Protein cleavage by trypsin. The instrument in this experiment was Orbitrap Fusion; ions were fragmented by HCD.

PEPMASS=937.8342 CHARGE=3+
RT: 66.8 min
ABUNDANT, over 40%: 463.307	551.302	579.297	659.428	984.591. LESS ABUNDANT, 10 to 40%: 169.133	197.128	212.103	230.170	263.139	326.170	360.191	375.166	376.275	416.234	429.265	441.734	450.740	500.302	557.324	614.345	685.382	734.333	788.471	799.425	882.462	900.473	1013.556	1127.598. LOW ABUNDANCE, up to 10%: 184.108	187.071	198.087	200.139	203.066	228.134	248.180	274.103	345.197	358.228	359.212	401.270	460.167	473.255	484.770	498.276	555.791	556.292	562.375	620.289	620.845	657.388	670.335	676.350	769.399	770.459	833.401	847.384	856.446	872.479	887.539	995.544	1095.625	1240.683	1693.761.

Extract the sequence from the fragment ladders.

The 3+ precursor at m/z 937.8342 corresponds to a neutral mass of 2810.481 Da.

We read the y series from the C-terminus, starting from water plus a proton (19.018):
y1 376.275: +357.257 = K(+229.16)
y2 463.307: +87.032 = S
y3 562.375: +99.068 = V
y4 659.428: +97.053 = P
y5 788.471: +129.043 = E
y6 887.539: +99.068 = V
y7 984.591: +97.052 = P
Between the last y ion and the whole peptide (MH+): 1826.90 = a stretch that the mass alone does not identify

Series: b; read from: N-terminus; start: a proton (1.007):
b(n) 358.228: +357.221 = a gap, perhaps Q, or A + G, after taking off the terminal +229.16
b(n) 429.265: +71.037 = A
b(n) 500.302: +71.037 = A
b(n) 557.324: +57.022 = G
b(n) 614.345: +57.021 = G
b(n) 685.382: +71.037 = A
b(n) 799.425: +114.043 = N
b(n) 900.473: +101.048 = T
b(n) 1013.556: +113.083 = L/I
b(n) 1127.598: +114.042 = N
b(n) 1240.683: +113.085 = L/I

From b 1240.683, y 984.591 and the neutral mass: 587.22 = a stretch that the mass alone does not identify

Putting the steps together: [357.221 Da]AAGGANTLNL[587.22 Da]PVEPVSK[+229.1629]. This is not a full sequence. Leu and Ile weigh the same, so both are written L.

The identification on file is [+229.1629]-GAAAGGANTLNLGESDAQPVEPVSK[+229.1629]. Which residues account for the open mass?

[+229.1629]-GA weighs 357.222, for the gap of 357.221.
GESDAQ weighs 587.219, for the gap of 587.22.
The whole peptide comes to 2810.482 Da, against 2810.481 measured.

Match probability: 99%
Peak labels:
169.13: internal PV-CO
187.07: internal GE
197.13: internal PV
200.14: internal LN-CO
203.07: internal SD
228.13: internal LN
230.17: intact tag
274.10: internal GES
326.17: internal PVE
358.23: b_2
376.28: y_1
401.27: a_3
429.27: b_3
463.31: y_2
500.30: b_4
557.32: b_5
562.38: y_3
614.35: b_6
657.39: a_7
659.43: y_4
685.38: b_7
770.46: y_5-H2O
788.47: y_5
799.43: b_8
872.48: a_9
882.46: b_9-H2O
887.54: y_6
900.47: b_9
984.59: y_7
995.54: b_10-H2O
1013.56: b_10
1095.63: y_8-NH3
1127.60: b_11
1240.68: b_12